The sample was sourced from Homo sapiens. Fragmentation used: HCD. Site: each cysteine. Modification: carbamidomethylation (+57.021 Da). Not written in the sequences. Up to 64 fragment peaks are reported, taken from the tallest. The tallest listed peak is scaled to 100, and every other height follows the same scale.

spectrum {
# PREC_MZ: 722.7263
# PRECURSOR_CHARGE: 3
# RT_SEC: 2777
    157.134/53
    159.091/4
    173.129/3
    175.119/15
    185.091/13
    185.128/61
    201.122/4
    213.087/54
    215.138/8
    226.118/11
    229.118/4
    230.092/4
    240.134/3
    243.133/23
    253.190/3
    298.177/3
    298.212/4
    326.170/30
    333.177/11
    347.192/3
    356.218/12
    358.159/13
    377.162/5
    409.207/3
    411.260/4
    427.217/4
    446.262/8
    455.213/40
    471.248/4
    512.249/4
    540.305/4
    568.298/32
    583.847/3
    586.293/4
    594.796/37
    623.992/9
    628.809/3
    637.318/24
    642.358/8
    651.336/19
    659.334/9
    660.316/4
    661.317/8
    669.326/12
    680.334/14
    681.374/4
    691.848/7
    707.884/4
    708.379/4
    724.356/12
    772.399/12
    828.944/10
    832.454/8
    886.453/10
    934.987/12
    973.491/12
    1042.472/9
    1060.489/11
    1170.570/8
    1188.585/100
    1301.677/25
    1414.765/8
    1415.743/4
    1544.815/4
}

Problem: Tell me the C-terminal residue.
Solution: That is lysine (K).

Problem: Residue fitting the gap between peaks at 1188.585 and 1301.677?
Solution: The interval measures 113.092 and matches leucine or isoleucine (L/I), residue mass 113.084.

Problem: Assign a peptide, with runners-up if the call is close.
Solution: ALLPDLEILPSGDRTEIGEK
Certainty: near certain

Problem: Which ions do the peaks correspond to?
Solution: [(1188.585, "y11"), (185.128, "b2"), (213.087, "int PD"), (157.134, "a2"), (455.213, "int PDLE"), (594.796, "y11^2"), (568.298, "int PDLEI"), (326.170, "int LPD"), (1301.677, "y12"), (243.133, "int LE"), (651.336, "y12^2"), (185.091, "int PS"), (358.159, "int DLE"), (772.399, "y14^2"), (356.218, "int LEI"), (934.987, "y17^2"), (333.177, "y3"), (828.944, "y15^2"), (886.453, "y16^2"), (659.334, "y6-17"), (832.454, "y7"), (1414.765, "y13"), (1170.570, "y11-18"), (215.138, "int LE-28"), (446.262, "y4"), (229.118, "int DL"), (471.248, "int DLEI"), (298.212, "b3"), (201.122, "int DL-28"), (708.379, "y13^2 M+1"), (411.260, "int ILPS"), (707.884, "y13^2"), (586.293, "y11-17^2"), (298.177, "int LPS")]

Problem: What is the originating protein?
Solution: Multidrug resistance-associated protein 1 (ABCC1, P33527), residues 745 to 764.

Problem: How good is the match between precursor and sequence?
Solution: Expected m/z 722.7266; deviation -0.4 ppm.

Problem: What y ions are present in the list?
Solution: y3, y4, y7, y11, y12, y13, y14, y15, y16 and y17.

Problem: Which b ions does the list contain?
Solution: b2 and b3.